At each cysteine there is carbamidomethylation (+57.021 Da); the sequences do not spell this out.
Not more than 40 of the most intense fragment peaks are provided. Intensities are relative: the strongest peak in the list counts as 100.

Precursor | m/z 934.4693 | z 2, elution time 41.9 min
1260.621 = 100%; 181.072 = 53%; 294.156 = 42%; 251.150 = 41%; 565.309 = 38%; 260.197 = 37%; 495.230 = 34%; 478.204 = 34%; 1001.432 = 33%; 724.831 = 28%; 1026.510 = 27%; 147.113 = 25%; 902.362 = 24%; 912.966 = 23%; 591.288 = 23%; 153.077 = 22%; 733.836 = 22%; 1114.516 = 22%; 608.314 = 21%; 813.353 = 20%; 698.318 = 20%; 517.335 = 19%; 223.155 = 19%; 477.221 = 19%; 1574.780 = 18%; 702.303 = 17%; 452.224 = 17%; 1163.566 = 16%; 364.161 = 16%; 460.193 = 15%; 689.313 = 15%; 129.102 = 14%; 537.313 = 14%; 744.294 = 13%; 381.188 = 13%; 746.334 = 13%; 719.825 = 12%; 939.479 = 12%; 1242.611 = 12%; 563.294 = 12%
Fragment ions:
y1+: 147.113
y2+: 260.197
y5+: 517.335
y9+: 939.479
y10+: 1026.510
y11+: 1163.566
y12+: 1260.621
y15+: 1574.780
b1+: 181.072
b2+: 294.156
b3+: 381.188
b4+: 495.230
b5+: 608.314
b13++: 719.825
y1-H2O+: 129.102
y12-H2O+: 1242.611
b4-H2O+: 477.221
b4-NH3+: 478.204
b5-NH3+: 591.288
b14-H2O++: 746.334
a1+: 153.077
Possible sequences:
1. [+43.0058]-HLSNLPHSGYSDSAVLK [99%]
Theoretical neutral mass: 1866.9224 Da | Explained intensity: 58% | Cleavages seen: 12 of 16 | Protein match: Matrin-3 (MATR3, P43243) | Location: 499-515

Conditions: The biological source of the sample is Homo sapiens. Sample details: clinical group: histologically normal; time: adult; material: CD4+ T cells; extract: basic reversed-phase peptide fractionation; method: basic reversed-phase fractionation, LTQ Orbitrap Elite; fraction: 07. Fragmented by HCD.